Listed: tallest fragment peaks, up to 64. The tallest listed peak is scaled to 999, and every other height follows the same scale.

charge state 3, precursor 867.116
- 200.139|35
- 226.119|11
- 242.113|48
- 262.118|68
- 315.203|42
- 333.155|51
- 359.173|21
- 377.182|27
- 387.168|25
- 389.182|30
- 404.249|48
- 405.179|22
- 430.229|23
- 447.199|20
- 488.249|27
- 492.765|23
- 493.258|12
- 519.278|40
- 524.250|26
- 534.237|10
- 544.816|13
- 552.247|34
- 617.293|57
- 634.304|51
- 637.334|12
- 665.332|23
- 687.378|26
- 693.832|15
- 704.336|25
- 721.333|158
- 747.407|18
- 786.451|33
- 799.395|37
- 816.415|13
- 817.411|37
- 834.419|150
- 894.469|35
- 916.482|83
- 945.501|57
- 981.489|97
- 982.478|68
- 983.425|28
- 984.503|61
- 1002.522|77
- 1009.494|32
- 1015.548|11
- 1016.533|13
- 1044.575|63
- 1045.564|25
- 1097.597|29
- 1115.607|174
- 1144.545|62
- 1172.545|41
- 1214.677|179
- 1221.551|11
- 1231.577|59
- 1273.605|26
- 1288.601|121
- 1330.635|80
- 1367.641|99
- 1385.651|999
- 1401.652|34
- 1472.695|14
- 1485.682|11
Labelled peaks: 200.139 = int. AK, 226.119 = int. PGA, 242.113 = int. PGS, 389.182 = int. PGAY, 404.249 = y4, 405.179 = int. PGSY, 488.249 = int. PGAYV, 492.765 = b10-18^2, 493.258 = b10-17^2, 519.278 = y5, 552.247 = int. PGSYF, 617.293 = int. PGAYVE, 634.304 = y6, 665.332 = int. PGSYFL, 687.378 = b7, 721.333 = y7, 786.451 = b8, 799.395 = y15^2, 816.415 = y8-18, 834.419 = y8, 981.489 = y9, 984.503 = b10-18, 1002.522 = b10, 1097.597 = b11-18, 1115.607 = b11, 1144.545 = y10, 1214.677 = b12, 1231.577 = y11, 1288.601 = y12, 1367.641 = y13-18, 1385.651 = y13
Top candidate: VAKPGAYVESLVPGSYFLSDDGTVK, 99%
PTMs: none | Chemical formula: C119H183N27O38 | Protein match: Methyltransferase (SMACR_08391, A0A8S8ZBC6) | Measured neutral mass: 2598.326 Da | Order not shown by the fragments: V1-Y7, E9-S10, G22-K25
Probably mixed in: FNAAGTYDFGFIDPAK (2+, m/z 867.41): 262.118 = b2, 315.203 = y3, 333.155 = b3, 430.229 = y4, 894.469 = y8, 1009.494 = y9, 1273.605 = y11, 1330.635 = y12, 1472.695 = y14

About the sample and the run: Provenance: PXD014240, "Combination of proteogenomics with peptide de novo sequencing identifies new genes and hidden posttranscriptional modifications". Sample origin: Sordaria macrospora. Conditions of this sample: strain: R19027 (wild type); genotype: wild type; genome: PRJNA391581; material: mycelium; time: 7 days; medium: BMM liquid medium; method: trypsin digestion, pH 8. Enzymatic digestion was performed using trypsin.